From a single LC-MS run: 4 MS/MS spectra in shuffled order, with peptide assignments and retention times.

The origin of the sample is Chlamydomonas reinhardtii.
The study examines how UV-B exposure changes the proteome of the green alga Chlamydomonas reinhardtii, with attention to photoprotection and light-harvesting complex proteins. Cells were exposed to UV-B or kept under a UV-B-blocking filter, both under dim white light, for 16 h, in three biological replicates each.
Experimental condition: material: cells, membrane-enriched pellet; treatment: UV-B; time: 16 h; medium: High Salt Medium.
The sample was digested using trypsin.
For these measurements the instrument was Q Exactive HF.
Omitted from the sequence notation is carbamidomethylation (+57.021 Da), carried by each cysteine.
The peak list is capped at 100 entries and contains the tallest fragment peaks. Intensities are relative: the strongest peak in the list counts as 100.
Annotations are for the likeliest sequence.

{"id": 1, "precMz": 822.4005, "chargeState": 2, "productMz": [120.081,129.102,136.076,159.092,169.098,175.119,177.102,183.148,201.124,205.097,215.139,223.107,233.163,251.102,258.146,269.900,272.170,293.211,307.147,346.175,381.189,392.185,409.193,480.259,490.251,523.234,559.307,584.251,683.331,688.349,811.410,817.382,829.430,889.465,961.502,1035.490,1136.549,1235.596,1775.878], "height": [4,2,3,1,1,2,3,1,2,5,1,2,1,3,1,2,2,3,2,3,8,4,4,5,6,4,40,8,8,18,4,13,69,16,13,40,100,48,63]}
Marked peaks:
y5	559.31
y6 +E	688.35
y7 +E	817.38
y9 +FA	1035.49
y10 +T	1136.55
y11 +V	1235.60
b2 +GF	205.10
b4 +GF	409.19
y1-H2O	129.10
y2-H2O	258.15
y12-NH3^2+	683.33
b5-H2O	490.25
a2	177.10
a4	381.19
int VT	201.12
imm F	120.08
Suggested sequence: GFGFVTFAEEPSVEK
Estimated confidence: high, 99%
RT: 67.4 min

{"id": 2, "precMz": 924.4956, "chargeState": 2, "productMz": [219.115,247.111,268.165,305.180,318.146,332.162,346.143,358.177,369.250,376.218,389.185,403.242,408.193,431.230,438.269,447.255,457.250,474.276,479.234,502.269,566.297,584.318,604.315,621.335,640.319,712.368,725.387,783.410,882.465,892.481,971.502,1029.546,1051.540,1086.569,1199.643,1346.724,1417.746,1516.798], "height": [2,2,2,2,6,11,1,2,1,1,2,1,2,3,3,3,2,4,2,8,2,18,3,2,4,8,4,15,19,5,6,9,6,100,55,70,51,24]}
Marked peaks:
y3 +TGK	305.18
y4 +A	376.22
y5 +A	447.26
y6 +H	584.32
y7 +Q	712.37
y8 +A	783.41
y9 +V	882.47
y10 +F	1029.55
y11 +G	1086.57
y12 +L	1199.64
y13 +F	1346.72
y14 +A	1417.75
y15 +V	1516.80
b3 +LAM[+15.9949]	332.16
b4 +V	431.23
b5 +A	502.27
y6-H2O	566.30
b3-CH4SO	268.17
b5-CH4SO	438.27
a5	474.28
int M[+15.9949]V-CO	219.12
int M[+15.9949]V	247.11
int AM[+15.9949]V	318.15
int AM[+15.9949]VA	389.19
Suggested sequence: LAM[+15.9949]VAFLGFVAQHAATGK
Estimated confidence: high, 99%
RT: 72.4 min

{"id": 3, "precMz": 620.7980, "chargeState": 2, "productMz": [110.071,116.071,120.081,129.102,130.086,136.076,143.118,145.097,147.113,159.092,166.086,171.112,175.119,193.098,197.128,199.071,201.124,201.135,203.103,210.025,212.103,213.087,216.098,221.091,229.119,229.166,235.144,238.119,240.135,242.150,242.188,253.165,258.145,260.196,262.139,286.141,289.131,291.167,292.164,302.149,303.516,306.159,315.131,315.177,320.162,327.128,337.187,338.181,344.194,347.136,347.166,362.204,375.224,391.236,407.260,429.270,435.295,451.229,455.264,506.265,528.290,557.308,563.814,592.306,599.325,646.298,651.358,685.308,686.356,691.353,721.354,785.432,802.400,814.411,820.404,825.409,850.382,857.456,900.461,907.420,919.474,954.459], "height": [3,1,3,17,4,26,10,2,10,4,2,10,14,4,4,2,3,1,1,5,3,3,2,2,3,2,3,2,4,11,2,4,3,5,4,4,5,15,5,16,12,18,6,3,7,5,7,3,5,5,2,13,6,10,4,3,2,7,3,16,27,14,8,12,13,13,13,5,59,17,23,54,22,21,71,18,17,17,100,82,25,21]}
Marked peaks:
y1 +K	147.11
y2 +D	262.14
y3 +L	375.22
y4 +M	506.27
y6 +SQ	721.35
y8 +GE	907.42
b2 +LG	171.11
y1-H2O	129.10
y1-NH3	130.09
a2	143.12
int SQM	347.14
imm Y	136.08
Suggested sequence: LGYGESQMLDK
Estimated confidence: high, 99%
Likely also present: GLAVDVSAPGQAR, charge 2, m/z 620.84; its peaks: y1 175.12, b3 242.15, y5 528.29, y6 599.33, y7 686.36
RT: 20.1 min

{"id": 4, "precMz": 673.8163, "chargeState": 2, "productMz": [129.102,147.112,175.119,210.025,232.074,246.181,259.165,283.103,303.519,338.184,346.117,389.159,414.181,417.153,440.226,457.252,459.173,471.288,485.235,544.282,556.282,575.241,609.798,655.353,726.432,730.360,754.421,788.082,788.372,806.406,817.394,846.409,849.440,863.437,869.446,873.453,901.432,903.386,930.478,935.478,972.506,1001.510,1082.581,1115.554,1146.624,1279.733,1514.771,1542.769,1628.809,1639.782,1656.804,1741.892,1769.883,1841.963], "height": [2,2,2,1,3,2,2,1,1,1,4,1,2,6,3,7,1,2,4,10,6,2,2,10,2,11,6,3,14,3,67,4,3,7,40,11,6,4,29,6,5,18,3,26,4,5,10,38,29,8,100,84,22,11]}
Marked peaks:
y1 +R	175.12
y4 +PQG	457.25
y5 +S	544.28
y6 +W	730.36
y7 +S	817.39
y8 +I	930.48
y9 +A	1001.51
y10 +N	1115.55
b2 +AC	232.07
b3 +N	346.12
b4 +A	417.15
y4-NH3	440.23
a4	389.16
Suggested sequence: ACNAISWSPQGR
Estimated confidence: high, 99%
RT: 21.4 min